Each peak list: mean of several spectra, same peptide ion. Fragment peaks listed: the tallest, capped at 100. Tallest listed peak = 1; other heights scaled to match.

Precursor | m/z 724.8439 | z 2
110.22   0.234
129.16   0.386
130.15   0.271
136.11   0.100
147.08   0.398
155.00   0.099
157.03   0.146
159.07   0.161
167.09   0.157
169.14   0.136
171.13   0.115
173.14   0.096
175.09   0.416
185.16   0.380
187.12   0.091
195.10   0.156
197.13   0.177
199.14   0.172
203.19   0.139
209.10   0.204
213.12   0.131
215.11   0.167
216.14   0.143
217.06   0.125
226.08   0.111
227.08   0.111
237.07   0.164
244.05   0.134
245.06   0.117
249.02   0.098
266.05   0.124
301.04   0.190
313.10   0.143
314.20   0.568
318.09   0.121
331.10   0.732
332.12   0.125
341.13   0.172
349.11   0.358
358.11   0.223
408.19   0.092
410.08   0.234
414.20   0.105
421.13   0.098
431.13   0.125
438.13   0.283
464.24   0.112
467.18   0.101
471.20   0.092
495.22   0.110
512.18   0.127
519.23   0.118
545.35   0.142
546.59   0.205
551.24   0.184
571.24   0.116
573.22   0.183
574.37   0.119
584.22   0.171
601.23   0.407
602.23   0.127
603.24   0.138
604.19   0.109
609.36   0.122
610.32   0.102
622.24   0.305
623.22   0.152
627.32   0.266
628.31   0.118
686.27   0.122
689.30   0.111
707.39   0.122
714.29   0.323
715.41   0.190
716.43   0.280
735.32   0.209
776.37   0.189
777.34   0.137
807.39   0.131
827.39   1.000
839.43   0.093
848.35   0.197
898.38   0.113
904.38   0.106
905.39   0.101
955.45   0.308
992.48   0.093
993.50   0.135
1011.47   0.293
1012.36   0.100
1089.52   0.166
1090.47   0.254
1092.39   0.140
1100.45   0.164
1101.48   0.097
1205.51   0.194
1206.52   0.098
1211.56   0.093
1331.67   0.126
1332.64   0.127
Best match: NEGHYIIASDW[Oxidation]K
Certainty: confident
Chemical formula: C65H93N17O21
Theoretical neutral mass: 1447.6732 Da
Ions assigned: [(129.16, "y1-H2O"), (136.11, "Imm-Y"), (147.08, "y1"), (226.08, "b2-H2O"), (244.05, "b2"), (301.04, "b3"), (331.10, "y2-H2O"), (349.11, "y2"), (410.08, "a4"), (421.13, "b4-NH3"), (438.13, "b4"), (464.24, "y3"), (551.24, "y4"), (573.22, "a5"), (584.22, "b5-NH3"), (601.23, "b5"), (602.23, "b5 isotope"), (603.24, "y10 2+"), (622.24, "y5"), (623.22, "y5 isotope"), (714.29, "b6"), (715.41, "b6 isotope"), (735.32, "y6"), (827.39, "b7"), (848.35, "y7"), (898.38, "b8"), (993.50, "y8-H2O"), (1011.47, "y8"), (1012.36, "y8 isotope"), (1100.45, "b10"), (1101.48, "b10 isotope"), (1205.51, "y10"), (1206.52, "y10 isotope")]

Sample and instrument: This sample is of Zea mays origin. Fragmented by HCD. Expect fragment mass errors of up to 0.5 m/z.